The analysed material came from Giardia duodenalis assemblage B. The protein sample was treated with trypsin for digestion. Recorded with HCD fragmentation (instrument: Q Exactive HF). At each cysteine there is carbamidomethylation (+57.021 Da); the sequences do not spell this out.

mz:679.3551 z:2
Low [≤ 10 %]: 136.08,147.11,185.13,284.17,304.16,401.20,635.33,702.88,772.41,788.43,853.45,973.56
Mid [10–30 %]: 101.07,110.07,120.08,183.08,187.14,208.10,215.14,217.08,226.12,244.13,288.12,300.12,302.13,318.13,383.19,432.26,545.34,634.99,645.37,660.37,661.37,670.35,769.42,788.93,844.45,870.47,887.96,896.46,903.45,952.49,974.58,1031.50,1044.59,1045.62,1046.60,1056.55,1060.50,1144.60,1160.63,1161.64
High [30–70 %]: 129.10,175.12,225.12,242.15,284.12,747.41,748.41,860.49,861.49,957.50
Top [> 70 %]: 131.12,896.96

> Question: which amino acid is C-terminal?
Residue: lysine (K).

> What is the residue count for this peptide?
Residue count: 13.

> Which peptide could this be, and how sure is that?
(ac)-SATVSTVSADLHK 90%

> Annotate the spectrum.
y1 147.11; y2 284.17; y6 670.35; y7 769.42; y8 870.47; y9 957.50; y10 1056.55; b3 302.13; b4 401.20; y1-H2O 129.10; y8-NH3 853.45; b2-H2O 183.08; b3-H2O 284.12; b4-H2O 383.19; H immonium 110.07
Apparently also in the isolation window: LQSETADKDAIISDLKER [z=3] - y1 175.12; b2 242.15; y2 304.16; y3 432.26; y4 545.34; y5 660.37; y7 860.49; y8 973.56